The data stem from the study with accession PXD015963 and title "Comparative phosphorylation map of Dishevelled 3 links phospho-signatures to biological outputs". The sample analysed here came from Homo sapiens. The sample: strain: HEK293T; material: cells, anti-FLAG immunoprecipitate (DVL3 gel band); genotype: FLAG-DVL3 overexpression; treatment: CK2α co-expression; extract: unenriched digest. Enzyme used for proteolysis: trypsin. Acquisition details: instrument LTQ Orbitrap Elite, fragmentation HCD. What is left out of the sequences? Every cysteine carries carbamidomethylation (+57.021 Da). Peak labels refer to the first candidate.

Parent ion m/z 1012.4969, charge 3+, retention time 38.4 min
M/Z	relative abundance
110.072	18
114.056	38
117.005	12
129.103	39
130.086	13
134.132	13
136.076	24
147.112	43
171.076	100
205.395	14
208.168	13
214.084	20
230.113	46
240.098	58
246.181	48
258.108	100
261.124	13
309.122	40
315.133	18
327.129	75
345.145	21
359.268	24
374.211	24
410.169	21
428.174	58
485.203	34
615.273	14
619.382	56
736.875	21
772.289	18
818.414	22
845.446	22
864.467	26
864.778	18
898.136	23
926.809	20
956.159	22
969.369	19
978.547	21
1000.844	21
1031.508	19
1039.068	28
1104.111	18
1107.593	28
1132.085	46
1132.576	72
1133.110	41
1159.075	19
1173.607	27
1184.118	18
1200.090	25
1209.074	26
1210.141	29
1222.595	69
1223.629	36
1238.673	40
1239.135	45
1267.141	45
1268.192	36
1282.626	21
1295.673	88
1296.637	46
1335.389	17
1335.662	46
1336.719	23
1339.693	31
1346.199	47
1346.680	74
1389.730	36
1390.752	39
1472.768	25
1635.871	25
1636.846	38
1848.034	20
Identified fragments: immonium H 110.072 | b1 114.056 | y1-18 129.103 | y1-17 130.086 | immonium Y 136.076 | y1 147.112 | b2 171.076 | a3 230.113 | b3-18 240.098 | y2 246.181 | b3 258.108 | internal PY 261.124 | b4-18 327.129 | b4 345.145 | y3 359.268 | internal PYL 374.211 | b5-18 428.174 | b6-18 485.203 | y5 619.382 | y12^2+ 736.875 | y13^2+ 818.414 | y26^3+ 926.809 | y17^2+ 1039.068 | y19^2+ 1132.085 | b24^2+ 1209.074 | y21^2+ 1210.141 | y10 1222.595 | y23^2+ 1267.141 | y24^2+ 1295.673 | y11 1335.662 | y25^2+ 1346.199 | y26^2+ 1389.730
Candidate sequences:
* [Acetyl]-AGSSTGGGGVGETKVIYHLDEEETPYLVK [99%]
Formula: C133H207N33O48
Calculated mass: 3034.4771 Da
Bonds covered: 17 of 28
Source protein: Segment polarity protein dishevelled homolog DVL-2 (DVL2, O14641)
Location: 2-30
Observed mass: 3034.469 Da
Residues whose order the peaks leave open: G9-V10, G11-E12, T13-I16, D20-T24, P25-Y26